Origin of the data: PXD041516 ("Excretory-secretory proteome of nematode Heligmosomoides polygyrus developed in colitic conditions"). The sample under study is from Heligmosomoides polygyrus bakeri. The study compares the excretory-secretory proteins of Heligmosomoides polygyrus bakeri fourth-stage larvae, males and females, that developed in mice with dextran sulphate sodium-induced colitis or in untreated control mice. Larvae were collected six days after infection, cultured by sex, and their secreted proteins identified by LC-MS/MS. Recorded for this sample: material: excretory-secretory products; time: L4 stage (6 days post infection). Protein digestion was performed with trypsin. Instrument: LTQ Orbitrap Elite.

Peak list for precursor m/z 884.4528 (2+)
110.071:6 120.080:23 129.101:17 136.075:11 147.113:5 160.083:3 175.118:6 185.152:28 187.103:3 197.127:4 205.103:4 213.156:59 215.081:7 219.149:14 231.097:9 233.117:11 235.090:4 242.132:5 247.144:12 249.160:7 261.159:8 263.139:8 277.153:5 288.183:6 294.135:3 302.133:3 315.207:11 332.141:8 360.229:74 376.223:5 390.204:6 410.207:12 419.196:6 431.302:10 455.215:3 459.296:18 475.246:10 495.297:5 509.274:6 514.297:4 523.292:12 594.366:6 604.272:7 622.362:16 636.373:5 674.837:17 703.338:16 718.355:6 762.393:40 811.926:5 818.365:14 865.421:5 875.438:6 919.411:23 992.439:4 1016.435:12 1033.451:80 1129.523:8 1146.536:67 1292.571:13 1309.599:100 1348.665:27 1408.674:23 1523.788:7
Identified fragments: 175.118 -> y1 +R, 604.272 -> y5, 703.338 -> y6 +V, 818.365 -> y7 +D, 919.411 -> y8 +T, 1033.451 -> y9 +N, 1146.536 -> y10 +I, 1309.599 -> y11 +Y, 213.156 -> b2 +VL, 360.229 -> b3 +F, 459.296 -> b4 +V, 622.362 -> b5 +Y, 1408.674 -> b12, 1016.435 -> y9-NH3, 1129.523 -> y10-NH3, 1292.571 -> y11-NH3, 431.302 -> a4, 594.366 -> a5, 875.438 -> prec-H2O(2+), 219.149 -> int. FV-CO, 247.144 -> int. FV, 249.160 -> int. YI-CO, 261.159 -> int. LF, 263.139 -> int. VY, 277.153 -> int. YI, 376.223 -> int. VYI, 410.207 -> int. FVY, 523.292 -> int. LFVY, 120.080 -> F immonium, 136.075 -> Y immonium
Call: VLFVYINTDVEDNAR - 99%
Elemental formula: C79H122N20O26
Monoisotopic mass: 1766.8839 Da
Mass error: +4.0 ppm
Neutral mass: 1766.891 Da